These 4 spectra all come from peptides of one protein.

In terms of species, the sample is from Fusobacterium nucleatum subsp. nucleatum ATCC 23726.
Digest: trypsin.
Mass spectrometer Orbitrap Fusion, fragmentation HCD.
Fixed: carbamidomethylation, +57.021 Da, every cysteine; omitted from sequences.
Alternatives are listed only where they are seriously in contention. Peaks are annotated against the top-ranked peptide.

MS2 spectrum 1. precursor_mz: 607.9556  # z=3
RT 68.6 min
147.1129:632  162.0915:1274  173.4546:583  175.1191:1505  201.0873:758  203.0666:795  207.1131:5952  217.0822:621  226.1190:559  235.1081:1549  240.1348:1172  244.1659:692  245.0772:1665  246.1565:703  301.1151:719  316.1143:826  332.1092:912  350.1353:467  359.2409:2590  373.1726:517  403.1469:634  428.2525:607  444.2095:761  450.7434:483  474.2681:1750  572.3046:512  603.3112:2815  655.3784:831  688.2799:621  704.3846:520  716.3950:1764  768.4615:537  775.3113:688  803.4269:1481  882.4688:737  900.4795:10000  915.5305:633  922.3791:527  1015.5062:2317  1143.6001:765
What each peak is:
m/z 175.1191: y1 +R
m/z 246.1565: y2 +A
m/z 359.2409: y3 +L
m/z 474.2681: y4 +D
m/z 603.3112: y5 +E
m/z 716.3950: y6 +L
m/z 803.4269: y7 +S
m/z 900.4795: y8 +P
m/z 450.7434: y8++
m/z 1015.5062: y9 +D
m/z 1143.6001: y10 +K
m/z 572.3046: y10++
m/z 235.1081: b2 +FS
m/z 350.1353: b3 +D
m/z 922.3791: b8
m/z 882.4688: y8-H2O
m/z 207.1131: a2
m/z 201.0873: int EA
m/z 203.0666: int SD
m/z 217.0822: int DE-CO
m/z 245.0772: int DE
m/z 316.1143: int DEA
m/z 332.1092: int SDE
m/z 373.1726: int EKD
m/z 403.1469: int SDEA
m/z 444.2095: int AEKD
Suggested sequence: FSDEAEKDPSLEDLAR (confidence 0.99)
Probable co-eluting peptide: NGEFILNPSPK [z=2] - y1 147.1129, y2 244.1659, b3 301.1151, y4 428.2525, y6 655.3784, y7 768.4615, y8 915.5305

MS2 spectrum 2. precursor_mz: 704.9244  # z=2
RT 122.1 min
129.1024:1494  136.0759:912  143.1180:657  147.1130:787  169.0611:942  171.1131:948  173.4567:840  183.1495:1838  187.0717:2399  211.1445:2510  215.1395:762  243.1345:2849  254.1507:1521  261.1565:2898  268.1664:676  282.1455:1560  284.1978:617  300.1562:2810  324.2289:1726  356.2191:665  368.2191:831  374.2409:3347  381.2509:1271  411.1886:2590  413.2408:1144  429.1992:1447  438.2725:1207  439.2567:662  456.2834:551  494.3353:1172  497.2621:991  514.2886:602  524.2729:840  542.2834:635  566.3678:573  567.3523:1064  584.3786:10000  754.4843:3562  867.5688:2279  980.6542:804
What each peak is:
m/z 147.1130: y1 +K
m/z 261.1565: y2 +N
m/z 374.2409: y3 +L
m/z 584.3786: y5 +PI
m/z 754.4843: y7 +GI
m/z 867.5688: y8 +L
m/z 980.6542: y9 +L
m/z 187.0717: b2 +EG
m/z 300.1562: b3 +L
m/z 429.1992: b4 +E
m/z 542.2834: b5 +L
m/z 129.1024: y1-H2O
m/z 567.3523: y5-NH3
m/z 169.0611: b2-H2O
m/z 282.1455: b3-H2O
m/z 411.1886: b4-H2O
m/z 524.2729: b5-H2O
m/z 514.2886: a5
m/z 143.1180: int GL-CO
m/z 171.1131: int GL
m/z 183.1495: int IP-CO
m/z 211.1445: int IP
m/z 215.1395: int LE-CO
m/z 243.1345: int LE
m/z 268.1664: int GIP
m/z 284.1978: int LLG
m/z 324.2289: int IPI
m/z 356.2191: int LEL
m/z 381.2509: int LGIP
m/z 413.2408: int GLEL
m/z 438.2725: int PILN
Suggested sequence: EGLELLGIPILNK (confidence 0.99)

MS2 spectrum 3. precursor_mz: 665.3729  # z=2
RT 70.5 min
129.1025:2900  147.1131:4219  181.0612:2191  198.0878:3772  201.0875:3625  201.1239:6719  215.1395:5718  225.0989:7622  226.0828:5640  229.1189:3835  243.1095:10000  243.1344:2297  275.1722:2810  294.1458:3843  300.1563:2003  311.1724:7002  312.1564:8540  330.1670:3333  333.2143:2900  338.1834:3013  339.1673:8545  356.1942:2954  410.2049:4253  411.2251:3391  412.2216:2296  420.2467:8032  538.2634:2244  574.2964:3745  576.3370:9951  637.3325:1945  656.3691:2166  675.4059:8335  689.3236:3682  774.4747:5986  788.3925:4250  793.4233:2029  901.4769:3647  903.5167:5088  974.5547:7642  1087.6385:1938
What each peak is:
m/z 147.1131: y1 +K
m/z 333.2143: y3 +SV
m/z 420.2467: y4 +S
m/z 576.3370: y6 +GV
m/z 675.4059: y7 +V
m/z 774.4747: y8 +V
m/z 903.5167: y9 +E
m/z 974.5547: y10 +A
m/z 1087.6385: y11 +I
m/z 243.1095: b2 +QN
m/z 356.1942: b3 +I
m/z 129.1025: y1-H2O
m/z 225.0989: b2-H2O
m/z 226.0828: b2-NH3
m/z 338.1834: b3-H2O
m/z 339.1673: b3-NH3
m/z 410.2049: b4-NH3
m/z 538.2634: b5-H2O
m/z 637.3325: b6-H2O
m/z 793.4233: b8-H2O
m/z 656.3691: parent-H2O++
m/z 201.0875: int AE
m/z 201.1239: int EV-CO
m/z 229.1189: int EV
m/z 300.1563: int AEV
Suggested sequence: QNIAEVVGVSSVK (confidence 0.99)

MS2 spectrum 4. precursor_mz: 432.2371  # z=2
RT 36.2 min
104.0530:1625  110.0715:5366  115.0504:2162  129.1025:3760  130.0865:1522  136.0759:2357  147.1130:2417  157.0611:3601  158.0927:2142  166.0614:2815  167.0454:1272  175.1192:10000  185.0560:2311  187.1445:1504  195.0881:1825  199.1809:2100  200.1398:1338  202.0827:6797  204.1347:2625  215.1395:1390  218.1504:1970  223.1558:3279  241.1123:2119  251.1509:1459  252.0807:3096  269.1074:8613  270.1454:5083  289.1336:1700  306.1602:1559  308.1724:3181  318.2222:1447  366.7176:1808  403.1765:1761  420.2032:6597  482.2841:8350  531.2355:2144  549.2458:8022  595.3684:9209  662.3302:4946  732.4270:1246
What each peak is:
m/z 175.1192: y1 +R
m/z 482.2841: y4 +GHL
m/z 595.3684: y5 +I
m/z 732.4270: y6 +H
m/z 366.7176: y6++
m/z 269.1074: b2 +MH
m/z 158.0927: y1-NH3
m/z 241.1123: a2
m/z 308.1724: int HIG
m/z 104.0530: imm M
m/z 110.0715: imm H
Suggested sequence: MHIGHLR (confidence 0.99)

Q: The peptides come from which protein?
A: Arginine--tRNA ligase (argS, Q8RG14).

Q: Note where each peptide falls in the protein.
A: MHIGHLR (129-135), FSDEAEKDPSLEDLAR (198-213), QNIAEVVGVSSVK (410-422), EGLELLGIPILNK (556-568).

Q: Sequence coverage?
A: 9% coverage, from 49 of 569 residues.